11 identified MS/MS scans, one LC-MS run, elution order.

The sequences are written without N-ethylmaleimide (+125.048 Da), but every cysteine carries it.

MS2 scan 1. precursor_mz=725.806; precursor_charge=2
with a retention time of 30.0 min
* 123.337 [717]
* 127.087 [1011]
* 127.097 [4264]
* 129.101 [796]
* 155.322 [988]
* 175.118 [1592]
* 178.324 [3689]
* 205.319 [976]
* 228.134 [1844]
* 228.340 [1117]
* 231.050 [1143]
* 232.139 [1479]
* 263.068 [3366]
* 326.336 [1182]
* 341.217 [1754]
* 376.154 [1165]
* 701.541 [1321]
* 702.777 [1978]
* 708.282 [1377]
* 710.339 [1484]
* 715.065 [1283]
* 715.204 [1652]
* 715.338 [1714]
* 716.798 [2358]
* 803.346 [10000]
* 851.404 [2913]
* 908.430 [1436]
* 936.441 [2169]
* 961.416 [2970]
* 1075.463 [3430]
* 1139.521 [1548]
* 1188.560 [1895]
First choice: DM[Oxidation]LNGTPNGMGDGR
Confidence in the match: 0.90
Modified residues: oxidation on M2
Elemental formula: C55H91N19O23S2
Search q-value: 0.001
From protein: BY PROTMAP: gi|342320526|gb|EGU12466.1| ATP dependent helicase [Rhodotorula glutinis ATCC 204091] (FGENESH: predicted gene_7.148, A0A0K3CH32)
Location: 928-941
Precursor neutral mass: 1449.597 Da
Order taken from the database: D1-M2, G5-T6, P7-D12
Ions assigned: 803.35 y8, 1075.46 y11, 263.07 b2, 961.42 y10, 716.80 p-H2O(2+), 1188.56 y12, 228.13 internal-LN, 175.12 y1, 232.14 y2, 376.15 b3

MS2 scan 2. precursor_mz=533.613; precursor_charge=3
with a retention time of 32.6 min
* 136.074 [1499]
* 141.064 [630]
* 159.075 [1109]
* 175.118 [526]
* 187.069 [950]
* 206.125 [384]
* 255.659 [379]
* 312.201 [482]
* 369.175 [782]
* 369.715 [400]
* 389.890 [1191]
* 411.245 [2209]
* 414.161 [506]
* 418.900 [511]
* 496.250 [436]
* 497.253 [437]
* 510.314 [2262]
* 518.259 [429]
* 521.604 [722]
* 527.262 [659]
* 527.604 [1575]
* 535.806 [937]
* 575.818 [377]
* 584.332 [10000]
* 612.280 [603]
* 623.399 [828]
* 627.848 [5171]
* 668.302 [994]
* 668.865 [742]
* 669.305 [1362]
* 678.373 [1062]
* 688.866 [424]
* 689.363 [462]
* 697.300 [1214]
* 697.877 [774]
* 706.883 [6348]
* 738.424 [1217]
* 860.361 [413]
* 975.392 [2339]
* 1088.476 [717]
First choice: GEGTSPGGQSLRPSLR
Confidence in the match: 0.90
Modified residues: none
Elemental formula: C65H111N23O24
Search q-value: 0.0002
Precursor neutral mass: 1597.817 Da
Order taken from the database: G1-E2, G7-L15
Ions assigned: 584.33 y11(2+), 706.88 y14(2+), 627.85 y12(2+), 527.60 p-H2O(3+), 159.08 a2, 678.37 y13(2+), 187.07 b2, 535.81 y10(2+), 697.88 y14-H2O(2+), 175.12 y1, 414.16 b5-H2O, 575.82 y11-NH3(2+)

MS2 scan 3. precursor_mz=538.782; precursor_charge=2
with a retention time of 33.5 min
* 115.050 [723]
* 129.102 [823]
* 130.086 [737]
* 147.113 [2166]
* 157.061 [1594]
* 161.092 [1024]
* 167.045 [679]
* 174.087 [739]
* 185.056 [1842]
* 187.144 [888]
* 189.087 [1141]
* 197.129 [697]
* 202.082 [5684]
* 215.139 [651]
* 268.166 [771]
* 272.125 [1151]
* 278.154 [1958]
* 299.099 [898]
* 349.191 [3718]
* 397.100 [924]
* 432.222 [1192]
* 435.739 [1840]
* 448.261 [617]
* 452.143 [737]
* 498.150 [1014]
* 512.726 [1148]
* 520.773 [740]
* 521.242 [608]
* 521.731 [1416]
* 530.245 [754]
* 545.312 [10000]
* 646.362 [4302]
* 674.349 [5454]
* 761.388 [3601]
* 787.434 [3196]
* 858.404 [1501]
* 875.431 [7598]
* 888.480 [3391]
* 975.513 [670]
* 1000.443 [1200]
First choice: TSTLELQER
Confidence in the match: 0.99
Modified residues: none
Elemental formula: C44H77N13O18
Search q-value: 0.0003
Precursor neutral mass: 1075.549 Da
Order taken from the database: Q7-R9
Ions assigned: 545.31 y4, 674.35 y5, 888.48 y7, 787.43 y6, 435.74 y7-H2O(2+), 432.22 y3, 272.13 b3-H2O, 189.09 b2, 161.09 a2, 975.51 y8

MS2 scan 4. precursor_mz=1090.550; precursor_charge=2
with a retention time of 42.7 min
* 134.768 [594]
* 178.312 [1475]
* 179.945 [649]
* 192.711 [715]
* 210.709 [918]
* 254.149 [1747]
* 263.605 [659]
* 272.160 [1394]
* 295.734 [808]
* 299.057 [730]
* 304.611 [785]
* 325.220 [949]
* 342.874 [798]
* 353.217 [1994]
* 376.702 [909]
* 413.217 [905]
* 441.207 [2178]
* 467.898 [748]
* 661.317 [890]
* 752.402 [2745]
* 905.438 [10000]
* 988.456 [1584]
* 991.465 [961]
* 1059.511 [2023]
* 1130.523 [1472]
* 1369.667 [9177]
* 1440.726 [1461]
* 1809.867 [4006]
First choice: LASVPSGGAAPAAAAGGAAAGGAAEEK
Confidence in the match: 0.90
Modified residues: none
Elemental formula: C91H150N28O34
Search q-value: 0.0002
Precursor neutral mass: 2179.085 Da
Order taken from the database: L1-S3, P5-A9, P11-A13, G16-A20, G21-K27
Ions assigned: 905.44 y23(2+), 1369.67 y17, 1809.87 y23, 441.21 internal-PSGGAA, 1059.51 y13, 353.22 b4-H2O, 254.15 b3-H2O, 988.46 y12, 1130.52 y14, 1440.73 y18, 272.16 b3, 661.32 y7

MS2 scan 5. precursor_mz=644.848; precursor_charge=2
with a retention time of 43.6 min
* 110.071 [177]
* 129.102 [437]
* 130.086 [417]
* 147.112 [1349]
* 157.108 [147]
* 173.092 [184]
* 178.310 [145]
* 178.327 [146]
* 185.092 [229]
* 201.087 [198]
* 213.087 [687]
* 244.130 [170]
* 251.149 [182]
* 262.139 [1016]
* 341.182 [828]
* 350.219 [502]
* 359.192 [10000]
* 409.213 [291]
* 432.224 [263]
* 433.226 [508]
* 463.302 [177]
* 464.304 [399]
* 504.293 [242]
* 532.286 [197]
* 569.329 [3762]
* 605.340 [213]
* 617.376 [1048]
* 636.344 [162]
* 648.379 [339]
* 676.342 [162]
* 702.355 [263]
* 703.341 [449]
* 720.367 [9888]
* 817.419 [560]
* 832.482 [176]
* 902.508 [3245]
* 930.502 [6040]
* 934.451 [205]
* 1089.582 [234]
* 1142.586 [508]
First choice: RTFVTDPIPDK
Confidence in the match: 0.99
Modified residues: none
Elemental formula: C58H93N15O18
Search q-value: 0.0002
Precursor neutral mass: 1287.681 Da
Order taken from the database: R1-V4
Ions assigned: 359.19 y3, 720.37 b6, 930.50 b8, 569.33 y5, 902.51 a8, 147.11 y1, 262.14 y2, 341.18 y3-H2O, 213.09 internal-DP, 817.42 b7, 1142.59 b10, 703.34 b6-NH3, 129.10 y1-H2O, 130.09 y1-NH3, 409.21 b7(2+), 702.36 b6-H2O, 504.29 b4, 185.09 internal-DP-CO, 605.34 b5, 244.13 y2-H2O

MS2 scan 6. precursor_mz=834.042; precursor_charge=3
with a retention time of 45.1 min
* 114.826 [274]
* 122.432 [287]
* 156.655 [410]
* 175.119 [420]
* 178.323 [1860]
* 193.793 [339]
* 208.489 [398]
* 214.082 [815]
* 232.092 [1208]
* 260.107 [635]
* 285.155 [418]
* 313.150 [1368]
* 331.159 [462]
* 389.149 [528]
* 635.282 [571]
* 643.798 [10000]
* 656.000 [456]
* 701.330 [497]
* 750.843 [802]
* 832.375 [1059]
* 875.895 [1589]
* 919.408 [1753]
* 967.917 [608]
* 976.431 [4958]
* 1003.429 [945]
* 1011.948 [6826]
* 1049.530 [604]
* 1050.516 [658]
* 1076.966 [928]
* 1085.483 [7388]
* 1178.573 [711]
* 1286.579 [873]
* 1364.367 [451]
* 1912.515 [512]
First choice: SGSVFANSSYVDPYNEEEHGRR
Confidence in the match: 0.90
Modified residues: none
Elemental formula: C106H154N32O39
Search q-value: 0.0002
Precursor neutral mass: 2499.104 Da
Order taken from the database: S1-S3, V11-D12, P13-R21
Ions assigned: 643.80 y10(2+), 1085.48 y18(2+), 1011.95 y17(2+), 976.43 y16(2+), 919.41 y15(2+), 875.90 y14(2+), 313.15 b4-H2O, 232.09 b3, 832.38 y13(2+), 1003.43 y17-NH3(2+), 1076.97 y18-NH3(2+), 1286.58 y10, 214.08 b3-H2O, 750.84 y12(2+), 967.92 y16-NH3(2+), 635.28 y10-NH3(2+), 331.16 b4, 175.12 y1

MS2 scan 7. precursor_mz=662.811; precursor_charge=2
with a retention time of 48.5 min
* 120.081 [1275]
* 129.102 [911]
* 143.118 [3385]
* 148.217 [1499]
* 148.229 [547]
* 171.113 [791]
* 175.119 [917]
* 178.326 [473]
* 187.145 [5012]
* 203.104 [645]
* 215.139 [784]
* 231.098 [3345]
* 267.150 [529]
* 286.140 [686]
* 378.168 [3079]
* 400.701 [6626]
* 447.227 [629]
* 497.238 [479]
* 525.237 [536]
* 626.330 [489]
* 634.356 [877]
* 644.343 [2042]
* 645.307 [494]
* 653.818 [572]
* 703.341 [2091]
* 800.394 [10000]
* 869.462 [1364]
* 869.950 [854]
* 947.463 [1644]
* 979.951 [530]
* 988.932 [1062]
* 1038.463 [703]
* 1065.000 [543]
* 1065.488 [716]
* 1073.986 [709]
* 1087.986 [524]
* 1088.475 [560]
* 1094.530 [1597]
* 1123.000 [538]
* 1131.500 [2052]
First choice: TEFFPPGSEASR
Confidence in the match: 0.90
Modified residues: none
Elemental formula: C59H85N15O20
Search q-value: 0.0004
Precursor neutral mass: 1323.607 Da
Order taken from the database: T1-E2, P6-S11
Ions assigned: 800.39 y8, 400.70 y8(2+), 231.10 b2, 378.17 b3, 703.34 y7, 947.46 y9, 1094.53 y10, 120.08 F immonium, 175.12 y1, 203.10 a2, 525.24 b4

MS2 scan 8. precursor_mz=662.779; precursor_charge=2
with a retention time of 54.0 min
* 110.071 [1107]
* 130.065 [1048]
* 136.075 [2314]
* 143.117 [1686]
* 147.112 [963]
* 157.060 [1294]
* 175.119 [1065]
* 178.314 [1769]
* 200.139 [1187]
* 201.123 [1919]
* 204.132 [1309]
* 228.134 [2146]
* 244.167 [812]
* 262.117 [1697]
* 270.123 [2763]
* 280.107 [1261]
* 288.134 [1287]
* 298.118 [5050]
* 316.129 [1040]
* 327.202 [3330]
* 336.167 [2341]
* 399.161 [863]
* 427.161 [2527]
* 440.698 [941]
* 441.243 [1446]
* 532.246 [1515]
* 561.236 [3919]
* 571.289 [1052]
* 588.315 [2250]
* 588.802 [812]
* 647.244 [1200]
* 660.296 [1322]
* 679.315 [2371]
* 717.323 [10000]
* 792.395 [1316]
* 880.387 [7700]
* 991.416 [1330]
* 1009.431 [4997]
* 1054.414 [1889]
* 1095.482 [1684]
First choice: EWEYGVCEGK
Confidence in the match: 0.99
Modified residues: only the fixed ones
Elemental formula: C59H81N13O20S
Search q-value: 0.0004
Precursor neutral mass: 1323.543 Da
Order taken from the database: E1-W2, C7-E8
Ions assigned: 717.32 y6, 880.39 y7, 298.12 b2-H2O, 1009.43 y8, 561.24 y4, 427.16 b3-H2O, 136.08 Y immonium, 991.42 y8-H2O, 660.30 y5, 204.13 y2, 288.13 a2, 647.24 b5-H2O, 316.13 b2, 147.11 y1, 440.70 y7(2+)

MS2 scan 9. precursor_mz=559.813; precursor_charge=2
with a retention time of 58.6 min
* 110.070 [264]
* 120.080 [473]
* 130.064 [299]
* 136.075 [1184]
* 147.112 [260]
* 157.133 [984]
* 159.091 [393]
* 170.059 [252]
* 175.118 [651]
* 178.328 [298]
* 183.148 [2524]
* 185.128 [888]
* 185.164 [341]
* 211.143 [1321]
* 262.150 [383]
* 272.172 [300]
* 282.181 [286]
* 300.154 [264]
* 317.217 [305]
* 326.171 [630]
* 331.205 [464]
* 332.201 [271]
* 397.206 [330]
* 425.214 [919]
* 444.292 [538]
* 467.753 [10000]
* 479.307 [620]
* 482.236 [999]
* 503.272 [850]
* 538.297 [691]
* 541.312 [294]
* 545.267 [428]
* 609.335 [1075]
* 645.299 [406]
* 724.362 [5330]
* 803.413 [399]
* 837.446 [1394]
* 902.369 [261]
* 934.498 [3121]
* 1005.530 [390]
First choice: IAPIDAIYSR
Confidence in the match: 0.99
Modified residues: none
Elemental formula: C51H83N13O15
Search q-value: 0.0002
Precursor neutral mass: 1117.611 Da
Order taken from the database: none
Ions assigned: 467.75 y8(2+), 724.36 y6, 934.50 y8, 183.15 internal-PI-CO, 837.45 y7, 211.14 internal-PI, 136.08 Y immonium, 609.34 y5, 157.13 a2, 425.21 y3, 185.13 b2, 503.27 y9(2+), 538.30 y4, 175.12 y1, 326.17 internal-PID, 1005.53 y9, 262.15 y2, 397.21 internal-APID, 282.18 b3, 300.15 internal-IDA

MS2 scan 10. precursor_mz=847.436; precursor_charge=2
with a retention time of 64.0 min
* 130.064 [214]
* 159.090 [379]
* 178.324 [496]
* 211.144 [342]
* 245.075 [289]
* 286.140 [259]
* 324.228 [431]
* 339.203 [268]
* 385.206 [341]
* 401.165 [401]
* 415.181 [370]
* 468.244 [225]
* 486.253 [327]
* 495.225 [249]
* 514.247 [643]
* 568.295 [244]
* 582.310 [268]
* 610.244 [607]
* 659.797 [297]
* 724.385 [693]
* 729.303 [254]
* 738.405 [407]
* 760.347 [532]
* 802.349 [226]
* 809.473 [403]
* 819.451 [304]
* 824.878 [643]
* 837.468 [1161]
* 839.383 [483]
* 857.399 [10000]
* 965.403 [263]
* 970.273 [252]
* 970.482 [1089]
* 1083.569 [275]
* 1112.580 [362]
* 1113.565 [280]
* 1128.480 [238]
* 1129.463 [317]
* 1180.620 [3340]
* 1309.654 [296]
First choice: VGLDEPLLPPNDADTK
Confidence in the match: 0.90
Modified residues: none
Elemental formula: C74H120N18O27
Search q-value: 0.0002
Precursor neutral mass: 1692.857 Da
Order taken from the database: V1-D4, P10-K16
Ions assigned: 857.40 y8, 1180.62 y11, 837.47 b8, 970.48 y9, 724.39 b7, 514.25 b5, 610.24 internal-PPNDAD, 760.35 y7, 839.38 y8-H2O, 324.23 internal-PLL, 809.47 a8, 415.18 internal-GLDE, 211.14 internal-PL, 385.21 b4, 486.25 a5, 819.45 b8-H2O, 1309.65 y12, 245.08 internal-DE, 1083.57 y10, 286.14 internal-GLD

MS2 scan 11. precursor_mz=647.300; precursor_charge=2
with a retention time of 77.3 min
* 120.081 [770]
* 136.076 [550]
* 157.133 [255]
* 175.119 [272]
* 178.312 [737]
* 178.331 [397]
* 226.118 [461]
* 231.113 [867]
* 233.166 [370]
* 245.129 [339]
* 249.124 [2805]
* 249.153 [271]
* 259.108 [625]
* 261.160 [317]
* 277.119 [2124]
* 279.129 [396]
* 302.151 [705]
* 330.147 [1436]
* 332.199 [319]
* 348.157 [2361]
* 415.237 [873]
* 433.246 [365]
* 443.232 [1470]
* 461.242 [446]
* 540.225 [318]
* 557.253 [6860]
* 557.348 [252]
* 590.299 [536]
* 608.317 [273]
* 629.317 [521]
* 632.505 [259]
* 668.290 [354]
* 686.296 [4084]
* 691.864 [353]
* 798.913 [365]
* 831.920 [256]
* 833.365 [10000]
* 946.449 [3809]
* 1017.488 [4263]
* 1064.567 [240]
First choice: EFALFEPGCR
Confidence in the match: 0.99
Modified residues: only the fixed ones
Elemental formula: C59H84N14O17S
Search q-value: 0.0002
Precursor neutral mass: 1292.585 Da
Order taken from the database: E1-F2, P7-C9
Ions assigned: 833.37 y6, 557.25 y4, 1017.49 y8, 686.30 y5, 946.45 y7, 249.12 a2, 348.16 b3, 277.12 b2, 443.23 b4-H2O, 330.15 b3-H2O, 120.08 F immonium, 259.11 b2-H2O, 590.30 b5-H2O, 461.24 b4, 233.17 internal-LF-CO, 433.25 a4, 668.29 y5-H2O, 332.20 internal-FAL, 540.23 y4-NH3, 261.16 internal-LF, 608.32 b5, 175.12 y1

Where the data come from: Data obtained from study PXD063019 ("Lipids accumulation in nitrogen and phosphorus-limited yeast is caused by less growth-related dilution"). Organisms in this study: Yarrowia lipolytica and Rhodotorula toruloides. Experimental condition: strain: IFO0880; material: cells; method: label-free data-dependent acquisition, Orbitrap Fusion Lumos. The peptides result from digestion with trypsin. The technique used to fragment the peptides was HCD.